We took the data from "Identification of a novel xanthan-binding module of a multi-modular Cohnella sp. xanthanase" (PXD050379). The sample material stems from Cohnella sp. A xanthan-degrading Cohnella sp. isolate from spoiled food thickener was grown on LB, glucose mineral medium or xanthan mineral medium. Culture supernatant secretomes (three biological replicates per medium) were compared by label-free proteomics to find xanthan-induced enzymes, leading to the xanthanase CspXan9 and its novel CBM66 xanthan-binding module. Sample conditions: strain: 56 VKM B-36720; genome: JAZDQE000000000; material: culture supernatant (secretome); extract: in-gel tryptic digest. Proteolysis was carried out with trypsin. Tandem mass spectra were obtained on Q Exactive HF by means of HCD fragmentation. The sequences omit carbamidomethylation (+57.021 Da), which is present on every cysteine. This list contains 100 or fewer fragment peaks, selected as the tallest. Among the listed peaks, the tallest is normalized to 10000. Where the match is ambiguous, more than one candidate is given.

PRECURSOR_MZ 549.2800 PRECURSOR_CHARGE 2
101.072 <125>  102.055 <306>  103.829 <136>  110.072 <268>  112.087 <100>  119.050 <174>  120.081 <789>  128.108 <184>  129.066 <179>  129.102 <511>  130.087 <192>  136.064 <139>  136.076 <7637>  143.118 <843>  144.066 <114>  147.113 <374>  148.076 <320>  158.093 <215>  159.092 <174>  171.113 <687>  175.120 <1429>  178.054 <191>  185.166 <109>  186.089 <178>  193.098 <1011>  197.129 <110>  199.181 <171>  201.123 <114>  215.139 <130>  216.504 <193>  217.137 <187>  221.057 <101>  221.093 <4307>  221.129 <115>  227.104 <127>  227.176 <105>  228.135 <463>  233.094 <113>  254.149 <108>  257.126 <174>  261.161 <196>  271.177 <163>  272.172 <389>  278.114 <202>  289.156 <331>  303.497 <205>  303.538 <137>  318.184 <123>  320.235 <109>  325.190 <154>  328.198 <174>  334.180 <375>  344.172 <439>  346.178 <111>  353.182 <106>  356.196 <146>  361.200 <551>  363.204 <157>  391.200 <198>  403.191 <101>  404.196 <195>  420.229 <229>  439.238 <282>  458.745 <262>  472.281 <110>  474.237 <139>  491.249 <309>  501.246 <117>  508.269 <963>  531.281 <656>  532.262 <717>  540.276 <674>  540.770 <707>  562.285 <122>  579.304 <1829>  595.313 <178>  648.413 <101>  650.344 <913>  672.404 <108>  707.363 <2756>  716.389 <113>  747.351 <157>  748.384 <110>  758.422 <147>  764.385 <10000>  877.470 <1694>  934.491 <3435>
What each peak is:
m/z 175.120: y1
m/z 361.200: y2
m/z 508.269: y3
m/z 579.304: y4
m/z 650.344: y5
m/z 707.363: y6
m/z 764.385: y7
m/z 877.470: y8
m/z 439.238: y8²⁺
m/z 934.491: y9
m/z 221.093: b2
m/z 334.180: b3
m/z 391.200: b4
m/z 158.093: y1-NH3
m/z 344.172: y2-NH3
m/z 562.285: y4-NH3
m/z 747.351: y7-NH3
m/z 501.246: b6-H2O
m/z 193.098: a2
m/z 363.204: a4
m/z 540.276: p-H2O²⁺
m/z 540.770: p-NH3²⁺
m/z 101.072: int(GA-CO)
m/z 129.066: int(GA)
m/z 143.118: int(GL-CO)
m/z 171.113: int(GL)
m/z 186.089: int(GGA)
m/z 228.135: int(GLG)
m/z 257.126: int(GGAA)
m/z 112.087: imm. R-NH3
m/z 120.081: imm. F
m/z 136.076: imm. Y
m/z 159.092: imm. W
Top hit: YGLGGAAFWR (99%)
Elemental formula: C53H72N14O12
Precursor mass error: +0.0 ppm
Share of listed intensity explained: 80%
Bond coverage: 9 of 9
Source protein: Stalk domain-containing protein (KB449_12205, A0ABT6TG56)
Observed mass: 1096.545 Da
Order not shown by the fragments: none